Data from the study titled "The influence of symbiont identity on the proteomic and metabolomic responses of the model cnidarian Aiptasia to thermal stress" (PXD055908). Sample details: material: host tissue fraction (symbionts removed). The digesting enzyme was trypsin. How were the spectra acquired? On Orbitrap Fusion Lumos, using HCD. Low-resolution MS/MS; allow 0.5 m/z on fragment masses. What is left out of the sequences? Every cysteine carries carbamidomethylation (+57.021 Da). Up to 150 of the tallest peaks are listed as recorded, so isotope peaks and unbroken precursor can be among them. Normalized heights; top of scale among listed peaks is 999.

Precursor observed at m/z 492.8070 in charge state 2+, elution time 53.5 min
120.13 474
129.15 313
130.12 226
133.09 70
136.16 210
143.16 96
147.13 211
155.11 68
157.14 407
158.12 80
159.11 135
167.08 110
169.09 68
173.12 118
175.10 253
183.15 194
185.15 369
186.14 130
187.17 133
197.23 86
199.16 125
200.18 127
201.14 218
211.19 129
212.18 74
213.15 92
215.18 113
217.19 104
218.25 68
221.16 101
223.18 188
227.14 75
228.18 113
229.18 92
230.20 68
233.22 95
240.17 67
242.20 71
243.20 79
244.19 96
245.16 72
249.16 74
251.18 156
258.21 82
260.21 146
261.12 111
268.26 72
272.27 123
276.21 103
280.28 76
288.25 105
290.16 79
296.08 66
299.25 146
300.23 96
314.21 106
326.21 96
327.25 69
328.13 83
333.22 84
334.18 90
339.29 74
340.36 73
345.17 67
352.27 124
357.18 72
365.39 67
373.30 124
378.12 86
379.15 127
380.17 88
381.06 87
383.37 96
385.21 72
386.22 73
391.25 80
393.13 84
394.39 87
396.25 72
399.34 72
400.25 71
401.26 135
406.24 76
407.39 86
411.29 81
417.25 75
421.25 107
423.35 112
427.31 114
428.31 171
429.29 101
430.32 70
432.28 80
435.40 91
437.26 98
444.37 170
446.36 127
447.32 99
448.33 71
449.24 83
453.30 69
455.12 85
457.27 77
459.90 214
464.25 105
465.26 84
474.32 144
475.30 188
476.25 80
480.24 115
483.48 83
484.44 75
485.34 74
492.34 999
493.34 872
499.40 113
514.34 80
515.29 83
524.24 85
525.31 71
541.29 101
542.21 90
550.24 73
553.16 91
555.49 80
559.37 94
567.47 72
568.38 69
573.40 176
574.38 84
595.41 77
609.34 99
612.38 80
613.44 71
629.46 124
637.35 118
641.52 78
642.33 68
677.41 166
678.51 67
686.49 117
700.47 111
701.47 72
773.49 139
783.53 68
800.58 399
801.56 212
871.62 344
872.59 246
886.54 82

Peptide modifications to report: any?
Modifications to report: none.

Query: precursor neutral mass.
A neutral mass of 983.599 Da follows from (m/z − 1.00728) × 2.

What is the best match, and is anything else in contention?
1) IANLEALLK | 99%

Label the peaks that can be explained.
y1	147.13
y2	260.21
y3	373.30
y4	444.37
y5	573.40
y6	686.49
y7	800.58
y8	871.62
b2	185.15
b3	299.25
b5	541.29
b6	612.38
y1-18	129.15
y2-18	242.20
a2	157.14
y5 M+1	574.38
y7 M+1	801.56
y8 M+1	872.59